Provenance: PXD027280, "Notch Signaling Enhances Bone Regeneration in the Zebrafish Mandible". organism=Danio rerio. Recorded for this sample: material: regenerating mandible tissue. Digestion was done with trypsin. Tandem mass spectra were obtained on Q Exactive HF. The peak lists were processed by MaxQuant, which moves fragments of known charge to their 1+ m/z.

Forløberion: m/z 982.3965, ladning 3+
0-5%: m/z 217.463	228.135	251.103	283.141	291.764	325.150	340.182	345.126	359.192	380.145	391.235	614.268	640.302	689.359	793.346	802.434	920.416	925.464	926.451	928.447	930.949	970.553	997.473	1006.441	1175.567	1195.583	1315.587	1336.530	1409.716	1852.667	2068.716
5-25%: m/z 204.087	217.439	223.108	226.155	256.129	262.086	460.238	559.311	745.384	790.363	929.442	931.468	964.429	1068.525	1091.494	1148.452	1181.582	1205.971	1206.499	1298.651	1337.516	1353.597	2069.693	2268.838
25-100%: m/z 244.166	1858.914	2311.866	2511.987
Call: ATTC[Carbamidomethyl]TVC[Carbamidomethyl]EENC[Carbamidomethyl]HEFDC[Carbamidomethyl]WWVTDPK (99%)
Formula: C124H177N33O43S4
Monoisotopic mass: 2944.1561 Da
Precursor mass error: +3.9 ppm
Residues the ladder does not order: A1-T3, C7-E13, F14-D15, P22-K23
Explained peaks:
244.166 y2
2311.866 y17
2511.987 y19
1353.597 y10
256.129 b3-H2O
262.086 TC[Carbamidomethyl] internal
226.155 y2-H2O
460.238 y4
559.311 y5
1205.971 y18²⁺
1091.494 y8
745.384 y6
1148.452 b10-H2O
931.468 y7
359.192 y3
1336.530 y20²⁺